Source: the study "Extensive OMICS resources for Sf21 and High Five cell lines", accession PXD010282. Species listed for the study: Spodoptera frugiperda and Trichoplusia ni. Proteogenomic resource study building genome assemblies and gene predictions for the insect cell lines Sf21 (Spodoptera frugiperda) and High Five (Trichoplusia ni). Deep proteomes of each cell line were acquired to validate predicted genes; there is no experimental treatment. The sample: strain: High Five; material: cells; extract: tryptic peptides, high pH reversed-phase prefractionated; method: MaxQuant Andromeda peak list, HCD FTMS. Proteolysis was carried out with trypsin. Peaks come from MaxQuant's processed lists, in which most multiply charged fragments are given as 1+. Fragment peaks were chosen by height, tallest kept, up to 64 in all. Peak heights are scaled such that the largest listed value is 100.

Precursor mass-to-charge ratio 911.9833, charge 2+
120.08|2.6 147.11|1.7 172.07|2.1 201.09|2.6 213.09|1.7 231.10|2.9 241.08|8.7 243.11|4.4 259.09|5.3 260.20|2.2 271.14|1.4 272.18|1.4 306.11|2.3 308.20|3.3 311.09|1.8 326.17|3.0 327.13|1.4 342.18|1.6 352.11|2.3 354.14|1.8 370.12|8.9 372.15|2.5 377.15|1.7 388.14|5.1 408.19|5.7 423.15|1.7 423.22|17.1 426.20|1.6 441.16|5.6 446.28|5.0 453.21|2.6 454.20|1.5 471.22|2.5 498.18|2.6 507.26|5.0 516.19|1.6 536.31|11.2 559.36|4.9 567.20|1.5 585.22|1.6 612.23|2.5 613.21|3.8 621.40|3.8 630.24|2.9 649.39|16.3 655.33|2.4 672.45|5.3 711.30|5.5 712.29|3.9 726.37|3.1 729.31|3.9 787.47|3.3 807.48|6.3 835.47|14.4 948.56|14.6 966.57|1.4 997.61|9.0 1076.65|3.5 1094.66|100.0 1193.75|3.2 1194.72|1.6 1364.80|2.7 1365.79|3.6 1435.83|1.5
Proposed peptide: EEEAGNVPPIDILWIK (confidence 0.99)
Precursor mass error: +0.4 ppm
Share of listed intensity explained: 76%
Bonds covered: 13 of 15
Measured neutral mass: 1821.952 Da
Annotation:
ion	m/z
y(1)	147.11
int(GN)	172.07
int(EA)	201.09
a(2)	231.10
b(2)-H2O	241.08
int(AGN)	243.11
b(2)	259.09
y(2)	260.20
int(GNV)	271.14
int(PPI)	308.20
int(PID)	326.17
int(AGNV)	342.18
b(3)-H2O	370.12
int(EAGN)	372.15
b(3)	388.14
int(PPID)	423.22
b(4)-H2O	441.16
y(3)	446.28
b(5)-H2O	498.18
b(5)	516.19
int(PPIDI)	536.31
y(4)	559.36
b(6)-H2O	612.23
b(6)-NH3	613.21
b(6)	630.24
int(PPIDIL)	649.39
y(5)	672.45
b(7)-H2O	711.30
b(7)-NH3	712.29
b(7)	729.31
y(6)	787.47
y(8)	997.61
y(9)-H2O	1076.65
y(9)	1094.66
y(10)	1193.75
y(12)	1364.80
y(12) M+1	1365.79
y(13)	1435.83